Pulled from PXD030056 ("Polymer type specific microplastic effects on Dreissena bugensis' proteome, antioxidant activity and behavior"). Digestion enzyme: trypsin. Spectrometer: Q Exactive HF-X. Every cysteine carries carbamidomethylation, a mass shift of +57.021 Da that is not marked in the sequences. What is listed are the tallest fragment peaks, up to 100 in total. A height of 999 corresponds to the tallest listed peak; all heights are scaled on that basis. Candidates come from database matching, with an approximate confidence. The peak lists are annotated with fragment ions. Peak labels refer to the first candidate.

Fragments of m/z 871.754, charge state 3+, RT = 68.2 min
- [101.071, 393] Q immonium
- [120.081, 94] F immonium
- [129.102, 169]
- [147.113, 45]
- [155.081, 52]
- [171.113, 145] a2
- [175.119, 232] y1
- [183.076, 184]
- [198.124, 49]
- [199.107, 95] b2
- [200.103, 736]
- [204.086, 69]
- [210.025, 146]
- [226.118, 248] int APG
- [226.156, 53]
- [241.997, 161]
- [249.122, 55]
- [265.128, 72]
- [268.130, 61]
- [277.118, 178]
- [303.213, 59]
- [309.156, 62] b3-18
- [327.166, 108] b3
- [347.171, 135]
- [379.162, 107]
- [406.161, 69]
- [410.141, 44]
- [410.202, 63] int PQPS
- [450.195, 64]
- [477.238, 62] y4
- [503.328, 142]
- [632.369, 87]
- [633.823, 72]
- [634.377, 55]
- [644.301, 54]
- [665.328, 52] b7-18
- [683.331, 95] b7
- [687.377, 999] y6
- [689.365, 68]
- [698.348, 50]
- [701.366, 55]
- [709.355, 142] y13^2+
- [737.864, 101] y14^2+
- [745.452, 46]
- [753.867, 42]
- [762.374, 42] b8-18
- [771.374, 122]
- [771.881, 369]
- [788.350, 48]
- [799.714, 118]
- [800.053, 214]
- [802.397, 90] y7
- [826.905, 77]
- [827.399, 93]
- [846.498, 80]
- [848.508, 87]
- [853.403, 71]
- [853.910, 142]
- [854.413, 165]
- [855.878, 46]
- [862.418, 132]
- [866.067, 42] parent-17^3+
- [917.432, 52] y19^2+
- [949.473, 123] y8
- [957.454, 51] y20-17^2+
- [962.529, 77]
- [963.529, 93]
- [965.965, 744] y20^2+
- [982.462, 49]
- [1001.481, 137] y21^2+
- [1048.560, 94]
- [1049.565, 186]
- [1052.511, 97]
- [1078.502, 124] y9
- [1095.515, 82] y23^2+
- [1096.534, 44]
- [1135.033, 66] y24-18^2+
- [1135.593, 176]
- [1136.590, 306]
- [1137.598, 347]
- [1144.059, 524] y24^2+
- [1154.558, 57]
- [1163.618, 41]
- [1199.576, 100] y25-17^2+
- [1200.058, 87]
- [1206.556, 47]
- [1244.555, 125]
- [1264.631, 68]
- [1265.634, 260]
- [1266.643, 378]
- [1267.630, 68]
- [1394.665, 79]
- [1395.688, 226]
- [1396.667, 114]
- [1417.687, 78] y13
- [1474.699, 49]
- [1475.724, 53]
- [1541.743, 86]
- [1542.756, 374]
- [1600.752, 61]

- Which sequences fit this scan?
  TPQPSTAPGSGSAGPGGKEFDPLSSQR 0.99

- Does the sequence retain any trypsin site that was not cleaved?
  1, located after K18.

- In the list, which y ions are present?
  y1, y4, y6, y7, y8, y9, y13, y14, y19, y20, y21, y23 and y24.

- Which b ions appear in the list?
  b2, b3 and b7.

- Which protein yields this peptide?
  PB1 domain-containing protein (DPMN_051211, A0A9D4CJ14, Dreissena polymorpha), residues 154 to 180.